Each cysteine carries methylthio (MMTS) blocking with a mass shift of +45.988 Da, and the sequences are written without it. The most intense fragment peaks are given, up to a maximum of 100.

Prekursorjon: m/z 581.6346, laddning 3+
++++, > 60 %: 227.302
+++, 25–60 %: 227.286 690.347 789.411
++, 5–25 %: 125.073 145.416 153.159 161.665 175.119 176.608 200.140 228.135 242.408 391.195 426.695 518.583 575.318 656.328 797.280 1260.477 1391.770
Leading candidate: NLEGLEAQVVDALSER
Assignment confidence: 90%
Could also be: none found
Formula: C73H123N21O28; Error: -1.5 ppm; Explained intensity: 39%; Backbone bonds with an ion: 7 of 15; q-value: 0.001; Precursor neutral mass: 1741.882 Da
Marked peaks: [(175.119, "y1"), (200.140, "a2"), (228.135, "b2"), (391.195, "y3"), (575.318, "y5"), (656.328, "b6"), (690.347, "y6"), (789.411, "y7")]

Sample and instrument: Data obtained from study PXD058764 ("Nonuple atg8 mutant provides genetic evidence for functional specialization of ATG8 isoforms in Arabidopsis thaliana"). The specimen is from Arabidopsis thaliana. Protease for the digest: trypsin. The instrument was Orbitrap Exploris 480, and the fragmentation method was HCD.